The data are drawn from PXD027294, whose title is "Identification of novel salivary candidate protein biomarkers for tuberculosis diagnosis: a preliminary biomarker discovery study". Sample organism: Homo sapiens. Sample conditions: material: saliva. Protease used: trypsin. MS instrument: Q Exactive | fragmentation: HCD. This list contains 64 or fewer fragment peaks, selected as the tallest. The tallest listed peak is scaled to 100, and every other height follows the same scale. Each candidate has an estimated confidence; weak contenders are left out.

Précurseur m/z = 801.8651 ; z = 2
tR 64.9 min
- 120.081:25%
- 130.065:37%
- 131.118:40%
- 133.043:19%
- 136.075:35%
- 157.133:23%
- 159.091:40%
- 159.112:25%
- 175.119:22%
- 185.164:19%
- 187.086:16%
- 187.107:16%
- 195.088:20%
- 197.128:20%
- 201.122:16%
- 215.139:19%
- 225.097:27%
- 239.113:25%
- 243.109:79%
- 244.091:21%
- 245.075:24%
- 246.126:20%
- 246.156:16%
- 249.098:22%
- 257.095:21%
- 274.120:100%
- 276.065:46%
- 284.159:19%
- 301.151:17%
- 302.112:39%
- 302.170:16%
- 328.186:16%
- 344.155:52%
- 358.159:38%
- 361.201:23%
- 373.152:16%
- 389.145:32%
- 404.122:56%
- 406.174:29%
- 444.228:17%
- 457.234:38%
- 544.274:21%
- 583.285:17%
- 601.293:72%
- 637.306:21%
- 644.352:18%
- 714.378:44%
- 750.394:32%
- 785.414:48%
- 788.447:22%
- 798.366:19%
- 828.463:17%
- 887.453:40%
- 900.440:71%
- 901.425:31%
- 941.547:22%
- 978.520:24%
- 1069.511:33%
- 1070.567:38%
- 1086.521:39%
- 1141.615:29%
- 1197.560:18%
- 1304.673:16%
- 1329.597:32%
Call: IC(+57.02)DQWDALGSLTHS
Probability correct: 0.99
Modified residues: carbamidomethylation on C2
Precursor error: +0.8 ppm
Explained intensity: 46%
Protein: Alpha-actinin-4 (ACTN4, O43707)
Location: 498-511
Measured neutral mass: 1601.716 Da
Explained peaks: 133.043: C(cam) immonium, 159.091: W immonium, 225.097: y2-H2O, 243.109: y2, 246.126: a2, 274.120: b2, 284.159: internal SLT-H2O, 302.170: internal SLT, 344.155: y3, 373.152: internal WDA, 389.145: b3, 404.122: internal C(+57.02)DQ, 457.234: y4, 544.274: y5, 583.285: y6-H2O, 601.293: y6, 714.378: y7, 785.414: y8, 900.440: y9, 1086.521: y10, 1197.560: y11-NH3, 1329.597: y12